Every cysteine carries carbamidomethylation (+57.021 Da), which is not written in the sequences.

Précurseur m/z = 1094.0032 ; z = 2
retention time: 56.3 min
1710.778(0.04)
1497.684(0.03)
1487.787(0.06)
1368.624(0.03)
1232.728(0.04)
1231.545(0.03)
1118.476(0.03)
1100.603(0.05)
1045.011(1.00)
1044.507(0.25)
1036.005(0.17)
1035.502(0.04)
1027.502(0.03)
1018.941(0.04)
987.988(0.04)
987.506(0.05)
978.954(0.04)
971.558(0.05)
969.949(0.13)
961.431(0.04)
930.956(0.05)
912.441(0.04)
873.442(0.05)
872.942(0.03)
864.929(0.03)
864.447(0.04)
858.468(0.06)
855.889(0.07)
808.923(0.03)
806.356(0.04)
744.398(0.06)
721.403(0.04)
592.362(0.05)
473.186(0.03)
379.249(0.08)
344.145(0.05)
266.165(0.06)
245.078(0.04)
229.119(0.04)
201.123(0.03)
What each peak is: y2 +DK(+4.03) (266.165), y3 +L (379.249), y5 +NV (592.362), y6 +E (721.403), y7 +H (858.468), y8 +L (971.558), y9 +E (1100.603), y10 +K(+4.03) (1232.728), b2 +DL (229.119), b3 +D (344.145), b4 +E (473.186), b16++ (961.431), b17++ +D (1018.941), y13-H3PO4 (1487.787), y13-H3PO4++ (744.398), y14-H3PO4++ (808.923), y15-H3PO4++ (873.442), y16-H3PO4++ (930.956), y17-H3PO4++ (987.506), y17-H2O++ (1027.502), b10-H3PO4 (1118.476), b11-H3PO4 (1231.545), b12-H3PO4 (1368.624), b13-H3PO4 (1497.684), b14-H3PO4++ (806.356), b15-H3PO4 (1710.778), b15-H3PO4++ (855.889), b16-H3PO4++ (912.441), b17-H3PO4++ (969.949), a2 (201.123), parent-H3PO4++ (1045.011), int(DE) (245.078)
Ranked matches:
- DLDEEGS(+79.97)EK(+4.03)ELHENVLDK(+4.03) (0.99)
Calculated mass: 2185.9868 Da | Error: +2.3 ppm | Matched intensity: 79% | Bonds covered: 12 of 17 | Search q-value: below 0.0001 | Source protein: 17S U2 SnRNP complex component HTATSF1 (HTATSF1, O43719) | Protein positions: 573-590

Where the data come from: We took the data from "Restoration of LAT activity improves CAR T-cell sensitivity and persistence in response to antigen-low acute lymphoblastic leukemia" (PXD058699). The sample under study is from Homo sapiens. Sample details: strain: Jurkat (CD22BBz CAR clone) co-incubated with NALM6; material: cells; time: 15 min co-incubation; extract: phosphopeptides (TiO2 and Fe-NTA enrichment); fraction: high pH fraction 5. Cleaved with trypsin. Fragmentation was carried out by HCD, with Q Exactive HF-X as the instrument.